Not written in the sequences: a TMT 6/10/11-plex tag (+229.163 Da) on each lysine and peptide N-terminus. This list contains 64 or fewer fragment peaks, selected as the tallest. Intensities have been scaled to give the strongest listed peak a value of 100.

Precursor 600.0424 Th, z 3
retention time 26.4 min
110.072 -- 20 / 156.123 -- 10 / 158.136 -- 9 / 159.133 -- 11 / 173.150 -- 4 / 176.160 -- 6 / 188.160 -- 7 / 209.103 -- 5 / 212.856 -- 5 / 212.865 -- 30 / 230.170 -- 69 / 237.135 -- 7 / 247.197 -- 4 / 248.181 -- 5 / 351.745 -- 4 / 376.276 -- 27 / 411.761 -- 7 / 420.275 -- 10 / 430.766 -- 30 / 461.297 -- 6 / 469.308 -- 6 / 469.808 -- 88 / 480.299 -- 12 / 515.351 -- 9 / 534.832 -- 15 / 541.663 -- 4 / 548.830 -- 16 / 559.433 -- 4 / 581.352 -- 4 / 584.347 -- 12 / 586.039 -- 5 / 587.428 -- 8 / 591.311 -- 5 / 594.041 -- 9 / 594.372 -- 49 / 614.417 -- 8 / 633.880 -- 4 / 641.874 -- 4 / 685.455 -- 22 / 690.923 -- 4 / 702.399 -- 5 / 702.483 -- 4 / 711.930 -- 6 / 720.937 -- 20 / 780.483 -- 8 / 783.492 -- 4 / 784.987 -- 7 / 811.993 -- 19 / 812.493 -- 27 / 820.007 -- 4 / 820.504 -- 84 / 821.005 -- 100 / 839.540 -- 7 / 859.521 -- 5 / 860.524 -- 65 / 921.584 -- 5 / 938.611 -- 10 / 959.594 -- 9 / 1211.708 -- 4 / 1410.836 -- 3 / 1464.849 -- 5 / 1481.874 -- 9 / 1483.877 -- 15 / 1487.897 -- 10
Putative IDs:
* KASDVHAVRK 0.99
Modified residues: only the fixed ones | Theoretical neutral mass: 1797.1193 Da | Precursor error: -7.8 ppm | Explained intensity: 53% | Bond coverage: 7 of 9
Peak identities: y1 376.276, y4 702.483, y4++ 351.745, y5 839.540, y5++ 420.275, y6 938.611, y6++ 469.808, y9 1211.708, b1 587.428, b4 860.524, b4++ 430.766, b5 959.594, b5++ 480.299, b6++ 548.830, b7++ 584.347, b8++ 633.880, b9++ 711.930, y2-NH3 515.351, y3-NH3 614.417, y4-NH3 685.455, y5-NH3++ 411.761, y6-NH3 921.584, y6-NH3++ 461.297, a1 559.433, p-H2O+++ 594.041, p-NH3+++ 594.372, int HA 209.103, int VH 237.135, immonium H 110.072, tag ion 230.170

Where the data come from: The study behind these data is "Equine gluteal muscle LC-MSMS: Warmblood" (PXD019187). The origin of the sample is Equus caballus. Sample details: strain: Warmblood; material: gluteus medius muscle; mixed groups: myofibrillar myopathy and control horses in one TMT10 set; extract: RIPA buffer protein extract, tryptic peptides. Digest: trypsin. Spectra were acquired on Q Exactive HF.